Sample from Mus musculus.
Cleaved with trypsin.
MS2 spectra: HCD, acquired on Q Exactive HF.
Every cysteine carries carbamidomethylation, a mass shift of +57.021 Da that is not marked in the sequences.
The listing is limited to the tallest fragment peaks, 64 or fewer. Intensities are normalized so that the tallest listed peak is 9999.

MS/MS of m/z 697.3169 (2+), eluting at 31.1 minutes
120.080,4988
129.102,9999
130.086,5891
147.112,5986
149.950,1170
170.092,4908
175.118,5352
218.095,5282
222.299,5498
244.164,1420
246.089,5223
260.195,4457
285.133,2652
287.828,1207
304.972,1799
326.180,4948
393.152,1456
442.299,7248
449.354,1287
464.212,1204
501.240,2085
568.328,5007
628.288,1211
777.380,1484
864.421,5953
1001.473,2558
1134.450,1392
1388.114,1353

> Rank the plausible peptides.
NMFHSCTGQALK
P(correct): 99%

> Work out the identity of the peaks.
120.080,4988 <immonium F>
129.102,9999 <y1-H2O+>
130.086,5891 <y1-NH3+>
147.112,5986 <y1+>
149.950,1170 <?>
170.092,4908 <?>
175.118,5352 <?>
218.095,5282 <a2+>
222.299,5498 <?>
244.164,1420 <?>
246.089,5223 <b2+>
260.195,4457 <y2+>
285.133,2652 <internal-FH>
287.828,1207 <?>
304.972,1799 <?>
326.180,4948 <?>
393.152,1456 <b3+>
442.299,7248 <?>
449.354,1287 <?>
464.212,1204 <?>
501.240,2085 <y9++>
568.328,5007 <?>
628.288,1211 <?>
777.380,1484 <y7+>
864.421,5953 <y8+>
1001.473,2558 <y9+>
1134.450,1392 <b10+>
1388.114,1353 <?>

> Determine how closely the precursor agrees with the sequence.
-6.2 ppm, based on a calculated m/z of 697.3212.

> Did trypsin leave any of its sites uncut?
No site was missed.